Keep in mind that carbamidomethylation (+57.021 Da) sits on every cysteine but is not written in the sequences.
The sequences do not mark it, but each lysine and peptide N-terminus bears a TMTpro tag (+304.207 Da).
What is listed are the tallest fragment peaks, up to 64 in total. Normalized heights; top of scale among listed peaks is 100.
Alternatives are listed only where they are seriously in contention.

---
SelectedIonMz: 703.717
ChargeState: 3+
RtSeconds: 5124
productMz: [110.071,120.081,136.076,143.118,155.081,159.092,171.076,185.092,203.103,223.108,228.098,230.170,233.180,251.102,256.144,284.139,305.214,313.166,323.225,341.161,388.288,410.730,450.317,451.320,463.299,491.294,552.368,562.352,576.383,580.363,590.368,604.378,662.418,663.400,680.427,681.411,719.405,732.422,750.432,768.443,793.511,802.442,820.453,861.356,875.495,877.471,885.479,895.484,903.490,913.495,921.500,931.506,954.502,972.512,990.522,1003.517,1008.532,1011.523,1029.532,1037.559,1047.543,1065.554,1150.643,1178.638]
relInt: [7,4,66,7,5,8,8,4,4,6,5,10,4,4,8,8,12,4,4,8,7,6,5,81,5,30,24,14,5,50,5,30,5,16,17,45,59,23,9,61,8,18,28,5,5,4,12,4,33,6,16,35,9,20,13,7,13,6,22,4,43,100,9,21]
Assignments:
* 451.320 = y1
* 580.363 = y2
* 681.411 = y3
* 768.443 = y4
* 931.506 = y5
* 491.294 = b1
* 604.378 = b2
* 719.405 = b3
* 820.453 = b4
* 921.500 = b5
* 1008.532 = b6
* 1065.554 = b7
* 1178.638 = b8
* 562.352 = y2-H2O
* 663.400 = y3-H2O
* 750.432 = y4-H2O
* 913.495 = y5-H2O
* 802.442 = b4-H2O
* 903.490 = b5-H2O
* 990.522 = b6-H2O
* 1047.543 = b7-H2O
* 463.299 = a1
* 576.383 = a2
* 1037.559 = a7
* 1150.643 = a8
* 185.092 = TT-H2O internal
* 203.103 = TT internal
* 223.108 = YS-CO internal
* 251.102 = YS internal
* 136.076 = Imm-Y
* 159.092 = Imm-W
* 305.214 = whole tag
Likeliest peptide: WIDTTSGIYSTEK (very strong, 99%)
Calculated mass: 2108.1287 Da | Matched intensity: 76% | Cleavages seen: 12 of 12 | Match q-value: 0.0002 | Observed mass: 2108.129 Da | Order not fixed by the main ion series: none

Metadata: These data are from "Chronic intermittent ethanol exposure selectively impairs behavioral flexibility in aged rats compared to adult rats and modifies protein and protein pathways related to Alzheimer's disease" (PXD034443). Sample species: Rattus norvegicus. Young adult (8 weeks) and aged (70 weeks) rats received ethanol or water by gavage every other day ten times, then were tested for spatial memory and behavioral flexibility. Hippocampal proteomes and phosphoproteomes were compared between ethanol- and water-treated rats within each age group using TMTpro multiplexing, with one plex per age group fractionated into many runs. The sample: material: hippocampus; time: young adult (8 weeks old at start); tmt mix: ethanol gavage and water gavage rats; fraction: 7. The enzyme used for digestion was trypsin. Measured on Q Exactive HF.